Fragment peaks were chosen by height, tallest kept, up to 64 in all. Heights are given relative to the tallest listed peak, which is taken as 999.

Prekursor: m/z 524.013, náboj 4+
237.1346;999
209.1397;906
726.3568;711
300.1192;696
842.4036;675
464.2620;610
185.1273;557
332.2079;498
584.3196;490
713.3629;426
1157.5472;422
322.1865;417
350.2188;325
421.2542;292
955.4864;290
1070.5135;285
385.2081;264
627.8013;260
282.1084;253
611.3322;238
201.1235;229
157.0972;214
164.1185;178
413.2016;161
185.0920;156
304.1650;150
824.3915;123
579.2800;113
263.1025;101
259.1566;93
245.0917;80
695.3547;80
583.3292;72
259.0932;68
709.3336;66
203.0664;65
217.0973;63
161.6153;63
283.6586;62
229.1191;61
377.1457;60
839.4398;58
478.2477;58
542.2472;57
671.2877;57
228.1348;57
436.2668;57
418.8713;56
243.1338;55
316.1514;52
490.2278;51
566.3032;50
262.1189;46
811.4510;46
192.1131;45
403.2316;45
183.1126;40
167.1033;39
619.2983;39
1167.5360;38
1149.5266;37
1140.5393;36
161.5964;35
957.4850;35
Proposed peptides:
  HVINFDLPSDIEEYVHR[+10.0083], probability 0.99
Chemical formula: C88[13C]6H139N21[15N]4O29
Calculated monoisotopic mass: 2092.0253 Da
Share of listed intensity explained: 89%
Residues the ladder does not order: H1-V2
Peak identities:
* 237.13 = b2
* 209.14 = a2
* 726.36 = b6
* 300.12 = int PSD
* 842.40 = y6
* 464.26 = b4
* 185.13 = y1
* 332.21 = b3-H2O
* 584.32 = y4
* 713.36 = y5
* 1157.55 = y9
* 322.19 = y2
* 350.22 = b3
* 421.25 = y3
* 955.49 = y7
* 1070.51 = y8
* 627.80 = y10 2+
* 282.11 = int PSD-H2O
* 611.33 = b5
* 201.12 = int DL-CO
* 157.10 = int PS-CO
* 413.20 = int DLPS
* 185.09 = int PS
* 824.39 = y6-H2O
* 579.28 = y9 2+
* 263.10 = int FD
* 695.35 = y5-H2O
* 259.09 = int EE
* 709.33 = b6-NH3
* 203.07 = int SD
* 229.12 = int DL
* 377.15 = int NFD
* 839.44 = b7
* 478.25 = y7 2+
* 542.25 = int PSDIE
* 671.29 = int PSDIEE
* 228.13 = int IN
* 436.27 = a4
* 418.87 = y10 3+
* 243.13 = int IE
* 316.15 = int SDI
* 490.23 = int INFD
* 566.30 = y4-H2O
* 262.12 = int NF
* 811.45 = a7
* 161.60 = y2 2+

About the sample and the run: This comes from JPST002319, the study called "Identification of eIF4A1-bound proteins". Organism of origin: Homo sapiens. For digestion, trypsin was used. MS instrument: Q Exactive.